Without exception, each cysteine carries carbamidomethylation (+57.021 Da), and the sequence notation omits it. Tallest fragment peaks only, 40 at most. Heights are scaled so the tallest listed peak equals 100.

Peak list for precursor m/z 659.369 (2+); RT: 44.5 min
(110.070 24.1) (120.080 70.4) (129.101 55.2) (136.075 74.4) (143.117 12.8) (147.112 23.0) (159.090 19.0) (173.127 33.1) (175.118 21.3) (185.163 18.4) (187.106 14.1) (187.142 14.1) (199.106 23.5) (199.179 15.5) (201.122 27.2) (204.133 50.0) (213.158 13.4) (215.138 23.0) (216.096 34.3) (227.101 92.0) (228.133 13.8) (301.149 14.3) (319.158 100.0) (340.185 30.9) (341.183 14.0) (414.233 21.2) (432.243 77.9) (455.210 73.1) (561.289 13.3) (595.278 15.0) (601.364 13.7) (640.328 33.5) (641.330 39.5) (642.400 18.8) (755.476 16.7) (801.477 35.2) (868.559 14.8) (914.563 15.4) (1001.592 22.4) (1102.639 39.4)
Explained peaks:
* 175.118 = y1 +R
* 601.364 = y5
* 801.477 = y7 +SI
* 914.563 = y8 +L
* 1001.592 = y9 +S
* 1102.639 = y10 +T
* 216.096 = b2 +SQ
Putative IDs:
1. SQTSLSILELAR 0.90
Formula: C56H100N16O20 | Share of listed intensity explained: 14% | Cleavages seen: 6 of 11 | Measured neutral mass: 1316.723 Da | Order not fixed by the main ion series: S1-Q2, S6-I7, L8-A11

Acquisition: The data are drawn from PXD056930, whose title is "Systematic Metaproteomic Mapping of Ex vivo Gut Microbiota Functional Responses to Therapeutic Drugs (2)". Ex vivo fecal microbiota cultured with drugs; proteins trypsin-digested; label-free nanoLC-MS/MS on C18 tip column, 1 h gradient, Orbitrap Exploris 480, DDA top-15 HCD. Sample conditions: organism: human gut metagenome; material: feces (ex vivo cultured gut microbiota). Protein cleavage by trypsin. Recorded with HCD fragmentation (instrument: Orbitrap Exploris 480).